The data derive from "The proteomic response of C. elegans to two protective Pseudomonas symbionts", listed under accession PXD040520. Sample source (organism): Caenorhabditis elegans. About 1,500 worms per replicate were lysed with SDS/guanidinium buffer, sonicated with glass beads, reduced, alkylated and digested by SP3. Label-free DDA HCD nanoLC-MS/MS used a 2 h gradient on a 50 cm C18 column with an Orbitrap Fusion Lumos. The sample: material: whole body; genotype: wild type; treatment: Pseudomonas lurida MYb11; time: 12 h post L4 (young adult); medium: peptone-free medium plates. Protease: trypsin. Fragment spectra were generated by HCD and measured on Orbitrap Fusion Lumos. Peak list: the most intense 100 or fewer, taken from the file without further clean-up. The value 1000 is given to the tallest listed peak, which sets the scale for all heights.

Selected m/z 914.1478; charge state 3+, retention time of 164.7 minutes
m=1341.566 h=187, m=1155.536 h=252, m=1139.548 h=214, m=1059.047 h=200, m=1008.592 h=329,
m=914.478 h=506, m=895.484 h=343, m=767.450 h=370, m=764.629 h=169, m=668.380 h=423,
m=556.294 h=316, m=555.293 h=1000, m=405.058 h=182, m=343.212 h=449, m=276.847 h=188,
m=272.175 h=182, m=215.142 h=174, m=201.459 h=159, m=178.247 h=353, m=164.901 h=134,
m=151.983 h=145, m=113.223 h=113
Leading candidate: IEGGSYGPWSSLVIANTLQVLPDAPR - 90%
Explained intensity: 51%
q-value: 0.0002
Species: Caenorhabditis elegans
Order not shown by the fragments: I1-T17, L18-Q19, P22-D23, P25-R26
Peak identities: 215.14 a2, 272.18 y2, 343.21 y3, 555.29 y5, 556.29 y5 isotope, 668.38 y6, 767.45 y7, 1008.59 y9